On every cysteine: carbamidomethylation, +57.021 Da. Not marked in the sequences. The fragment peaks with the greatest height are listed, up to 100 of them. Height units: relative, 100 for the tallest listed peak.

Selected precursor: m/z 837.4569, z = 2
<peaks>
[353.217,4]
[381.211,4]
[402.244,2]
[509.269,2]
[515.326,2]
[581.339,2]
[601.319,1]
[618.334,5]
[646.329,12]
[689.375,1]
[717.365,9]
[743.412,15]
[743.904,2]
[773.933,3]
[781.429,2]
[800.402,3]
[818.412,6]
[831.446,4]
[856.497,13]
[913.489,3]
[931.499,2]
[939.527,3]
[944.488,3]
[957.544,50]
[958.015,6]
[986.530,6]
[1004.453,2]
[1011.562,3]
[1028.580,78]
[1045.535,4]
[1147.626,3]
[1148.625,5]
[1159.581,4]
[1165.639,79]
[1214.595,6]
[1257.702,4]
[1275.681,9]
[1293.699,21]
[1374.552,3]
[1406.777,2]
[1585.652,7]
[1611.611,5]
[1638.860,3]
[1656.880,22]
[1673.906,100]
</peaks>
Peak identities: 402.244: y4; 515.326: y5 +L; 743.412: y7 +NN; 856.497: y8 +I; 957.544: y9 +T; 1028.580: y10 +A; 1165.639: y11 +H; 1293.699: y12 +Q; 1406.777: y13 +I; 381.211: b4; 509.269: b5 +Q; 646.329: b6 +H; 717.365: b7 +A; 818.412: b8 +T; 931.499: b9 +I; 1045.535: b10 +N; 1159.581: b11 +N; 939.527: y9-H2O; 1011.562: y10-NH3; 1147.626: y11-H2O; 1275.681: y12-H2O; 800.402: b8-H2O; 913.489: b9-H2O; 353.217: a4; 618.334: a6; 689.375: a7; 1673.906: p
Proposed peptide: [Gln->pyro-Glu]-QGVIQHATINNLGIGR
Confidence: 99%
Other contenders: n/a
Molecular formula: C72H120N24O22 | Monoisotopic mass: 1672.9009 Da | Precursor error: -1.0 ppm | Bond coverage: 10 of 15 | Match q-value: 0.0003 | Organism: Physcomitrium patens | Residues whose order the peaks leave open: Q1-V3, G13-R16

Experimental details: The sample is from Physcomitrium patens. Digestion was done with trypsin. Acquired on LTQ Orbitrap Velos.